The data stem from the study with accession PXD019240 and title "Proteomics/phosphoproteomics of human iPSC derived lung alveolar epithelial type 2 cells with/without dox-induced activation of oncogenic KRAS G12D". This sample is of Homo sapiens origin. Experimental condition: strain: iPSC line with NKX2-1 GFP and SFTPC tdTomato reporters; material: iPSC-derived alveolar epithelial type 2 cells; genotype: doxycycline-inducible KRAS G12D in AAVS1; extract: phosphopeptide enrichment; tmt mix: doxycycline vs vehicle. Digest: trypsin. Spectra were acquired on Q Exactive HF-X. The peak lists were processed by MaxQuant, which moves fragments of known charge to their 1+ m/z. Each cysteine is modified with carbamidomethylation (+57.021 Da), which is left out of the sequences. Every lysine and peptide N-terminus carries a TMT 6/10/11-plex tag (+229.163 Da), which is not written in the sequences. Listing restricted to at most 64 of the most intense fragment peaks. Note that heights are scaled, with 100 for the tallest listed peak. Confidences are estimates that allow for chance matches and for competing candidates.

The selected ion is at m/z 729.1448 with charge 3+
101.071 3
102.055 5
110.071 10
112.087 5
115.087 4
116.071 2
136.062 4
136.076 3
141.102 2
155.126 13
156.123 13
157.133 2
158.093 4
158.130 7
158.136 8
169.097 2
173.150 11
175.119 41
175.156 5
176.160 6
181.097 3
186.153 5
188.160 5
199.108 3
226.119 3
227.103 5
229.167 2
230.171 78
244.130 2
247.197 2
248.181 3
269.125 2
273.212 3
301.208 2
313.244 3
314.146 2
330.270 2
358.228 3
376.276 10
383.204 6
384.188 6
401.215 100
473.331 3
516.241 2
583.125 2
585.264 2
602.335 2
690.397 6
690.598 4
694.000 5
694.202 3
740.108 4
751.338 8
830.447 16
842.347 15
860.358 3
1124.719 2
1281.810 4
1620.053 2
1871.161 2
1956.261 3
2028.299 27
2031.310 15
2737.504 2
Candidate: AAGKGPLATGGIKK
Match confidence: low, 60%
Peak annotations: 230.17: intact tag; 376.28: y1; 273.21: a1; 1124.72: b8; 301.21: b1